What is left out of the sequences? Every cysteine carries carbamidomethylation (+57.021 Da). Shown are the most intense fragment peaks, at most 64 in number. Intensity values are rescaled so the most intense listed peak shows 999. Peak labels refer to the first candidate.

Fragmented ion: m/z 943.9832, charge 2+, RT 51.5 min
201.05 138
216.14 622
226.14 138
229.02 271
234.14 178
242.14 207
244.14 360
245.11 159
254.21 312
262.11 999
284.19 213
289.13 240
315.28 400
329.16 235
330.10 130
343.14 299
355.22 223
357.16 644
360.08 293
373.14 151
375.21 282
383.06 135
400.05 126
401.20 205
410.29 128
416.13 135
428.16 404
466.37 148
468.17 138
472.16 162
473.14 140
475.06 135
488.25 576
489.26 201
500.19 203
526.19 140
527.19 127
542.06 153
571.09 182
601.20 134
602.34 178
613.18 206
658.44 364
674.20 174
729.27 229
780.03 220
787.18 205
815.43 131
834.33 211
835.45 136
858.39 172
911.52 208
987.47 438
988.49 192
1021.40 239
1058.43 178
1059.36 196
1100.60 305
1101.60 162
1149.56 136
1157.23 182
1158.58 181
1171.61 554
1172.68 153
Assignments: {"y2": 262.11, "y3": 375.21, "y4": 488.25, "y5": 601.20, "y6": 658.44, "y7": 729.27, "y8": 858.39, "y9": 987.47, "y10": 1100.60, "y11": 1171.61, "b2": 229.02, "b3": 357.16, "b4": 428.16, "b7": 787.18, "b10": 1158.58, "y2-H2O": 244.14, "b5-NH3": 571.09, "a2": 201.05, "a3": 329.16, "y4 M+1": 489.26, "y9 M+1": 988.49, "y10 M+1": 1101.60, "y11 M+1": 1172.68}
Putative peptide: IDQACQALEEAGILIKD [99%]
Theoretical neutral mass: 1885.9455 Da | Error: +3.3 ppm | Explained intensity: 48% | Bond coverage: 13 of 16 | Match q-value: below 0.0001 | From protein: Transcription repressor NadR (nadR, P39667) | Residues: 164-180 | Neutral mass: 1885.952 Da | Stretches of unproven order: I1-D2, C5-Q6, K16-D17

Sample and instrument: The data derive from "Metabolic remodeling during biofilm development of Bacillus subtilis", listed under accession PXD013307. The biological source of the sample is Bacillus subtilis subsp. subtilis NCIB 3610 = ATCC 6051 = DSM 10. The sample: strain: NCIB 3610; material: pellicle biofilm cells; time: 28 h. Protein digestion was performed with trypsin. How were the ions fragmented? By HCD. Fragment tolerance: 0.5 m/z.